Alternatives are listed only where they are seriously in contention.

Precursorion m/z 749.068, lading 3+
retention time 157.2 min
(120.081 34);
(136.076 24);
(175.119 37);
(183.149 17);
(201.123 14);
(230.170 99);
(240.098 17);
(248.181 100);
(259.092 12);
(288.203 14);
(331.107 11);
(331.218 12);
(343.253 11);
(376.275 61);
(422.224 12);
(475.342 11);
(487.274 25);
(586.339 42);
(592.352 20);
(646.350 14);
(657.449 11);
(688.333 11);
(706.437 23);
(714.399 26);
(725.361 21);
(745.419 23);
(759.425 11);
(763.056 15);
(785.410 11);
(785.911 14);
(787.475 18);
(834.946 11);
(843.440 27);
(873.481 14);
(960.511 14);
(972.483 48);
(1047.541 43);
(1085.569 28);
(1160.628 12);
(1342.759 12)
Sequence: (+229.16)-EQVQEELLSSQVTQELR (very high, 99%)
Modifications: a TMT 6/10/11-plex tag on the N-terminus; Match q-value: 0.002; Protein: Apolipoprotein E (APOE, P02649); Measured neutral mass: 2244.182 Da; Specificity: one end was not made by the enzyme
Ion assignments: y1 175.119 | y2 288.203 | y5 646.350 | y6 745.419 | y7 873.481 | y8 960.511 | y9 1047.541 | y10 1160.628 | b2 487.274 | b3 586.339 | b4 714.399 | b5 843.440 | b6 972.483 | b7 1085.569 | a1 331.218 | cleaved tag 230.170

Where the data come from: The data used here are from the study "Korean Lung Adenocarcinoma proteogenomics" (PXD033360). Source species: Homo sapiens. Conditions of this sample: material: lung tissue; clinical group: never-smoker lung adenocarcinoma without EGFR or ALK alteration; extract: tryptic peptides, high-pH reversed-phase fraction, global proteome; fraction: 14. Cleavage enzyme: trypsin. For these measurements the instrument was Q Exactive and fragmentation was done by HCD.